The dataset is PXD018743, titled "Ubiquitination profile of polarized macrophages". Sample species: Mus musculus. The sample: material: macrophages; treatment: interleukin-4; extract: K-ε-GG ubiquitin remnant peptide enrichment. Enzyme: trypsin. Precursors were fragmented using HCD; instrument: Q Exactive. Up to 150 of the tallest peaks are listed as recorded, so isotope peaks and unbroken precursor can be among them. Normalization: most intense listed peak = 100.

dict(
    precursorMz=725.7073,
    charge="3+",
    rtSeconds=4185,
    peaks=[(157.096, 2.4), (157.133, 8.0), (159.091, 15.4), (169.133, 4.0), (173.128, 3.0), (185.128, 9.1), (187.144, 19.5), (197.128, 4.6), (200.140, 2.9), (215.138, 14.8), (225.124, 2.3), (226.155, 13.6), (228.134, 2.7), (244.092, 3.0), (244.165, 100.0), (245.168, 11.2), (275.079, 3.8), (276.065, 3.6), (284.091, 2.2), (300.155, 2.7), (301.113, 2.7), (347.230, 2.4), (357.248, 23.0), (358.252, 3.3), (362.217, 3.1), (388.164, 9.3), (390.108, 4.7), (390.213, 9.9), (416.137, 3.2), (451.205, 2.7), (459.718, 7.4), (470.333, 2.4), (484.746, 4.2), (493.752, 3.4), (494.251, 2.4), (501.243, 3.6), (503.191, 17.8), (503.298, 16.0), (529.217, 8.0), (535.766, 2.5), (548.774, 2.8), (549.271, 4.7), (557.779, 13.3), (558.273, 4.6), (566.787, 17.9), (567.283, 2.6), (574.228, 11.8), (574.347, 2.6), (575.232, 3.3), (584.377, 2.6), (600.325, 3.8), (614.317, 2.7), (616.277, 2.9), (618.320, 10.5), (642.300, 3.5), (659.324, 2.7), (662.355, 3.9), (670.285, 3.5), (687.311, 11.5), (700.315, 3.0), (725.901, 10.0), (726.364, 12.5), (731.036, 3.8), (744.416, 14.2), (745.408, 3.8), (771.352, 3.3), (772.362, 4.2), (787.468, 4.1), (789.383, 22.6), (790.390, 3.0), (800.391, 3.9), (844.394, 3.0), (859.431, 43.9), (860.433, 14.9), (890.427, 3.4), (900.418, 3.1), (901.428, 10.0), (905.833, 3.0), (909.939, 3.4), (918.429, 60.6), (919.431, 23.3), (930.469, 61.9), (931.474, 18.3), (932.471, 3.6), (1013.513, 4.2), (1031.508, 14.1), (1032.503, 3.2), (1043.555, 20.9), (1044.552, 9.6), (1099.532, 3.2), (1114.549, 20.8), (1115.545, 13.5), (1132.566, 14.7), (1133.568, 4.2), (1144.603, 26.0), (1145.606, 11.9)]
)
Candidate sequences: {"K(+114.04)FLDGNELTLADC(+57.02)NLLPK": "high, 99%"}
Calculated monoisotopic mass: 2174.1042 Da
Explained intensity: 81%
Bonds covered: 13 of 17
From protein: Chloride intracellular channel protein 1 (Clic1, Q9Z1Q5)
Taxon: Mus musculus
Neutral mass: 2174.100 Da
Fragment assignments: 157.133 (internal LA-CO), 185.128 (internal LA), 187.144 (internal LT-CO), 197.128 (internal LT-H2O), 200.140 (internal NL-CO), 215.138 (internal LT), 226.155 (y2-H2O), 228.134 (internal NL), 244.092 (internal NE), 244.165 (y2), 245.168 (y2 13C), 275.079 (internal C(+57.02)N), 276.065 (internal DC(+57.02)), 300.155 (internal LAD), 301.113 (internal GNE), 357.248 (y3), 358.252 (y3 13C), 362.217 (a2), 388.164 (internal C(+57.02)NL), 390.108 (internal DC(+57.02)N), 390.213 (b2), 451.205 (b7-NH3++), 459.718 (b7++), 470.333 (y4), 503.191 (internal DC(+57.02)NL), 503.298 (b3), 557.779 (b9-H2O++), 558.273 (b9-NH3++), 566.787 (b9++), 567.283 (b9++ 13C), 584.377 (y5), 614.317 (b10-H2O++), 618.320 (b4), 772.362 (b6-NH3), 789.383 (b6), 790.390 (b6 13C), 844.394 (b14-H2O++), 859.431 (y7), 860.433 (y7 13C), 900.418 (b7-H2O), 901.428 (b15-NH3++), 909.939 (b15++), 918.429 (b7), 919.431 (b7 13C), 930.469 (y8), 931.474 (y8 13C), 932.471 (y8 13C2), 1013.513 (b8-H2O), 1031.508 (b8), 1032.503 (b8 13C), 1043.555 (y9), 1044.552 (y9 13C), 1114.549 (b9-H2O), 1115.545 (b9-H2O 13C), 1132.566 (b9), 1133.568 (b9 13C), 1144.603 (y10), 1145.606 (y10 13C)